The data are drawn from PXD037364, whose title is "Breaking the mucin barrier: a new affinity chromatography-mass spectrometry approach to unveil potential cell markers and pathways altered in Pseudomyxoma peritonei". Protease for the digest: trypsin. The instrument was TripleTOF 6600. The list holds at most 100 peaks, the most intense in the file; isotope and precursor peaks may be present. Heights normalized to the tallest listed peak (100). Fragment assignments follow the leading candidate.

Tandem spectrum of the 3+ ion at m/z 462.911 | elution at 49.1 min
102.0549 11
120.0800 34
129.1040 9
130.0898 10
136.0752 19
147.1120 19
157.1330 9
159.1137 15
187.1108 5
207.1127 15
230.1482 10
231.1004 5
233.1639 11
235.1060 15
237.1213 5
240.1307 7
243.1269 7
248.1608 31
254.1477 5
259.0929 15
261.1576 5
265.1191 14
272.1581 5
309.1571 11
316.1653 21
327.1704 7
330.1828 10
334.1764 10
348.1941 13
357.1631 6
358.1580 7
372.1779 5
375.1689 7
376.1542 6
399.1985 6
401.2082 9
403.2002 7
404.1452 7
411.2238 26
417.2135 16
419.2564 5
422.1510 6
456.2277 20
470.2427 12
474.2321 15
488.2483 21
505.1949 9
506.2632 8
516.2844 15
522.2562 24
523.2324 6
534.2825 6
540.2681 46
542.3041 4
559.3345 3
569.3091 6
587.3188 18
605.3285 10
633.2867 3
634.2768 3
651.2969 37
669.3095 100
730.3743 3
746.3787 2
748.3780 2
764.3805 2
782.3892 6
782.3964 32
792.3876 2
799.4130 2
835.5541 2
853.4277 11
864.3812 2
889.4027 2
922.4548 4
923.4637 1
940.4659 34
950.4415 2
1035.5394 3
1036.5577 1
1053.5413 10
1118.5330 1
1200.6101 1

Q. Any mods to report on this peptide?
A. No, none to report.

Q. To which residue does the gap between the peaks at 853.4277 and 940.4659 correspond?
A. The interval measures 87.0382 and matches serine (S), residue mass 87.0320.

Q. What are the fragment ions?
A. {"147.11": "y1 +K", "248.16": "y2 +T", "411.22": "y3 +Y", "540.27": "y4 +E", "669.31": "y5 +E", "782.40": "y6 +L", "853.43": "y7 +A", "940.47": "y8 +S", "1053.54": "y9 +L", "1200.61": "y10 +F", "187.11": "b2 +VS", "334.18": "b3 +F", "534.28": "b5 +LS", "605.33": "b6 +A", "129.10": "y1-H2O", "230.15": "y2-H2O", "522.26": "y4-H2O", "523.23": "y4-NH3", "651.30": "y5-H2O", "764.38": "y6-H2O", "922.45": "y8-H2O", "1035.54": "y9-H2O", "316.17": "b3-H2O", "516.28": "b5-H2O", "587.32": "b6-H2O", "159.11": "a2", "207.11": "int SF-CO", "233.16": "int FL-CO", "235.11": "int SF", "237.12": "int YT-CO", "254.15": "int LSA-H2O", "259.09": "int EE", "261.16": "int FL", "265.12": "int YT", "272.16": "int LSA", "330.18": "int SFL-H2O", "348.19": "int SFL", "372.18": "int LEE", "102.05": "imm. E", "120.08": "imm. F", "136.08": "imm. Y", "923.46": "y8-H2O iso1"}

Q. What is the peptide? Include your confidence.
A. VSFLSALEEYTK
Est. probability: 0.99